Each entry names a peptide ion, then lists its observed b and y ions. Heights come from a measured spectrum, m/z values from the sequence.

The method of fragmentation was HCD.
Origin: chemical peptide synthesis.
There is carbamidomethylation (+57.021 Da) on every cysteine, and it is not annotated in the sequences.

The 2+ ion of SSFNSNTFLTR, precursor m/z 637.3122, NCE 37
175.071 : 17 "b2"
175.119 : 33 "y1"
276.167 : 29 "y2"
322.140 : 3 "b3"
389.251 : 30 "y3"
436.183 : 1 "b4"
536.319 : 34 "y4"
637.367 : 55 "y5"
751.410 : 44 "y6"
838.442 : 96 "y7"
952.485 : 100 "y8"
1099.553 : 23 "y9"

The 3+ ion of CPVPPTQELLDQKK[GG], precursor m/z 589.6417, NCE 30
261.156 : 19 "y1"
357.159 : 59 "b3"
373.214 : 15 "y5(2+)"
389.251 : 31 "y2"
429.756 : 5 "y6(2+)"
454.212 : 21 "b4"
517.309 : 33 "y3"
551.265 : 6 "b5"
632.336 : 100 "y4"
652.312 : 34 "b6"
657.357 : 5 "y10(2+)"
705.883 : 52 "y11(2+)"
745.420 : 97 "y5"
780.371 : 38 "b7"
858.504 : 36 "y6"
909.413 : 98 "b8"
987.547 : 18 "y7"
1022.498 : 25 "b9"

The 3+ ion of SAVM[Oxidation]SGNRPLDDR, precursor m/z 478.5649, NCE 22
159.076 : 23 "b2"
175.119 : 2 "y1"
258.145 : 13 "b3"
290.146 : 11 "y2"
405.173 : 7 "y3"
410.193 : 1 "b8(2+)"
443.230 : 2 "y7(2+)"
471.741 : 13 "y8(2+)"
492.212 : 2 "b5"
515.261 : 49 "b10(2+)"
588.775 : 100 "y10(2+)"
615.310 : 3 "y5"
630.288 : 1 "b12(2+)"
638.309 : 85 "y11(2+)"
673.828 : 5 "y12(2+)"

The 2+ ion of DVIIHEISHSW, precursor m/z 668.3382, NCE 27
205.097 : 17 "y1"
215.103 : 55 "b2"
292.129 : 43 "y2"
328.187 : 81 "b3"
429.188 : 17 "y3"
441.271 : 15 "b4"
448.206 : 42 "y7(2+)"
504.749 : 46 "y8(2+)"
516.220 : 21 "y4"
522.777 : 36 "b9(2+)"
561.291 : 48 "y9(2+)"
566.293 : 72 "b10(2+)"
578.330 : 19 "b5"
610.825 : 10 "y10(2+)"
629.304 : 19 "y5"
707.372 : 22 "b6"
758.347 : 37 "y6"
820.456 : 21 "b7"
895.406 : 100 "y7"
907.488 : 25 "b8"
1008.490 : 48 "y8"
1044.547 : 11 "b9"
1121.574 : 15 "y9"
1131.579 : 5 "b10"